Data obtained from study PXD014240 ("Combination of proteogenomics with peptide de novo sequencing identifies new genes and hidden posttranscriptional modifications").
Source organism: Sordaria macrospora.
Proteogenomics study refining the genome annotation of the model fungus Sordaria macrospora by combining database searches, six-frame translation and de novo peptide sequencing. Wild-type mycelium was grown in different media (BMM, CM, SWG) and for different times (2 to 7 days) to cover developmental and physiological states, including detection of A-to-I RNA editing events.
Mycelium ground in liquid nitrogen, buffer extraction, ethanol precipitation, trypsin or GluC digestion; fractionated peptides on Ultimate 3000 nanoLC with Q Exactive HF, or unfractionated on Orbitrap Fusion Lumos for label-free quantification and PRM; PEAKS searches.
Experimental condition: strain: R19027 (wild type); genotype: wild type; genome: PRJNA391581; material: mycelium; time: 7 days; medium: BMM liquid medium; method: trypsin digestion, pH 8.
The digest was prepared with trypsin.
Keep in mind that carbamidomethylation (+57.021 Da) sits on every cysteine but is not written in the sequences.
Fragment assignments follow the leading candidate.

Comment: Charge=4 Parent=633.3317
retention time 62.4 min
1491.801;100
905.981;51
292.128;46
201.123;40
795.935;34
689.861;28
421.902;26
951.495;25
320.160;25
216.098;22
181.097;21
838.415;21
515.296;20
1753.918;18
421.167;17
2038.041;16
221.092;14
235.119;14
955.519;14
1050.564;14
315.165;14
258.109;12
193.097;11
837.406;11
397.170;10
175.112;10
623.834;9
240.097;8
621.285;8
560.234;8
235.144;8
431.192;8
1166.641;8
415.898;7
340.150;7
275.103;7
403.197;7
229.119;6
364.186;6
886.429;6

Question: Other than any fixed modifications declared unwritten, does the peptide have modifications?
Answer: The answer is no.

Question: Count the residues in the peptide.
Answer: Its length is 23 residues.

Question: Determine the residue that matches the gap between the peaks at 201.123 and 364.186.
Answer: A gap of 163.063 fits tyrosine (Y), residue mass 163.063.

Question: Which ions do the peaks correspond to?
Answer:
  515.296 y10++
  1166.641 y11
  421.902 y12+++
  689.861 y13++
  1491.801 y14
  795.935 y15++
  1753.918 y16
  905.981 y17++
  955.519 y18++
  201.123 b2
  364.186 b3
  621.285 b5
  837.406 b15++
  623.834 y12-NH3++
  193.097 internal GY-CO
  221.092 internal GY
  229.119 internal EV
  235.119 internal PH
  240.097 internal QE-H2O
  258.109 internal QE
  292.128 internal YQ
  320.160 internal VGY

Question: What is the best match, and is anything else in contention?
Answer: SLYQEVGYVLDPHTAVGVEAARR, probability 0.99

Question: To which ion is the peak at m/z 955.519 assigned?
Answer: m/z 955.519 is due to y18++, that is, the last 18 residues (VGYVLDPHTAVGVEAARR), charge 2+.

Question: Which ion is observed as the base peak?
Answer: That's y14 at m/z 1491.801, in other words the last 14 residues (LDPHTAVGVEAARR), charge 1+.